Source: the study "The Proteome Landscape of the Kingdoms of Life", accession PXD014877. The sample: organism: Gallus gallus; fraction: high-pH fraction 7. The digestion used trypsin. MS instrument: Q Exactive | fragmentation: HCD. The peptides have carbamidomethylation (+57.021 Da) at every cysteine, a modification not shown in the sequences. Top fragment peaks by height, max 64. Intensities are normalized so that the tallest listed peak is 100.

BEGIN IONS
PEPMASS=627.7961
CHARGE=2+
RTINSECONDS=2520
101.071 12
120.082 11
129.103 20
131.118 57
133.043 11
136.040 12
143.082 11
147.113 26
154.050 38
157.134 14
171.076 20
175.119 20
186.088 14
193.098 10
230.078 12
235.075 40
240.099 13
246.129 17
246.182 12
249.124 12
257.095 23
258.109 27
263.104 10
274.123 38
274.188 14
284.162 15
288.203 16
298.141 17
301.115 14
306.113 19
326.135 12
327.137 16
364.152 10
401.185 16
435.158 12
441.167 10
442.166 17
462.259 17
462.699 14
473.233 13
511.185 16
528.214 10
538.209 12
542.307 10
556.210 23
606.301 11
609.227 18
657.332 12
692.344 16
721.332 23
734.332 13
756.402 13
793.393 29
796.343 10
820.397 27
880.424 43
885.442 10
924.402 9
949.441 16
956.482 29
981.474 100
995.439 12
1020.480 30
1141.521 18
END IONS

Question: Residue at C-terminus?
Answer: K, that is, lysine.

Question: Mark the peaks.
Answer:
- y1, 147.11
- y2, 246.18
- y4, 462.26
- y6, 692.34
- y7, 793.39
- y8, 880.42
- y9, 981.47
- y10, 1141.52
- b2, 274.12
- y1-18, 129.10
- a2, 246.13
- Imm-C(cam), 133.04

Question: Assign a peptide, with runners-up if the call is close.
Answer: LCTSTTESEVK 0.99

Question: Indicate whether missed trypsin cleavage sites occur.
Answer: None were missed.

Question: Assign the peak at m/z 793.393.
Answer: For m/z 793.393, the assignment is y7: the last 7 residues (TTESEVK), charge 1+.